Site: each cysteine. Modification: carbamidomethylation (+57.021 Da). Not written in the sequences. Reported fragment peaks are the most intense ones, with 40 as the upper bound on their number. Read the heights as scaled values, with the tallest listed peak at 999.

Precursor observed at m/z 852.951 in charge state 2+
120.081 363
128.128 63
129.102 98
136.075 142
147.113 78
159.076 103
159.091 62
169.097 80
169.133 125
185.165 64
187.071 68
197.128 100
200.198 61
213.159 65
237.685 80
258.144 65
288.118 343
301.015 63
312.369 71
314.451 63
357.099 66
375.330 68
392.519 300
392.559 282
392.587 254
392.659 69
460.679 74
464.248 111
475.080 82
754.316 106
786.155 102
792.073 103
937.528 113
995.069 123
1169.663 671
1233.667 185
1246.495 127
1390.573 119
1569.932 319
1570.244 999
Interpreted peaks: y1 +K = 147.113; y4 +LGM[Oxidation] = 464.248; y11 = 1233.667; b2 +TG = 159.076; b3 +E = 288.118; y1-H2O = 129.102; y11-CH4SO = 1169.663; Imm-F = 120.081
Shortlist:
1. TGELAPVLAQFNLGM[Oxidation]K (90%)
PTMs: oxidation on M15
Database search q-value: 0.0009
Source protein: RPN13_C domain-containing protein (A0A5K4FC42)
Position in protein: 326-341
Species: Schistosoma mansoni
Observed mass: 1703.887 Da
Residues the ladder does not order: T1-G2, L4-A5, P6-N12, L13-M15

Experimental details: Source organism: Schistosoma mansoni. Conditions of this sample: material: esophageal fragment of adult worm; time: adult, 45 days after mouse infection. The proteins had been digested by trypsin. The spectra were recorded on Q Exactive HF.